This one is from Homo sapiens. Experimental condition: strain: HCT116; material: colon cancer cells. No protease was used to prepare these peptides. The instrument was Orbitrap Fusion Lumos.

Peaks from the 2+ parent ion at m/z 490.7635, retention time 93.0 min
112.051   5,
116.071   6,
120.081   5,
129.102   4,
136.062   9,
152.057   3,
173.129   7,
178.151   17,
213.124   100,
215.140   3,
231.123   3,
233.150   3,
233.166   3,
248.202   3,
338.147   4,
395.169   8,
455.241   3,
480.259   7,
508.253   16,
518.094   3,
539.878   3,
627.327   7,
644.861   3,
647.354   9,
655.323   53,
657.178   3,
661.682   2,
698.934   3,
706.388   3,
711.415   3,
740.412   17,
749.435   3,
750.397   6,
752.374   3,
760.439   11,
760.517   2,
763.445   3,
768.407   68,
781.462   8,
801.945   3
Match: AEHGIFLPP, firm, 99%
Mods: none; Elemental formula: C47H69N11O12; Calculated mass: 979.5127 Da; Backbone bonds with an ion: 6 of 8; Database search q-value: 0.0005; From protein: Cilia- and flagella-associated protein 298 (CFAP298, P57076); Order taken from the database: A1-H3
Interpreted peaks: y2 at 213.124; b7 at 768.407; b6 at 655.323; a7 at 740.412; b5 at 508.253; b4 at 395.169; a5 at 480.259; a6 at 627.327; y1 at 116.071; b7-H2O at 750.397; immonium F at 120.081; b3 at 338.147; int. HGIF at 455.241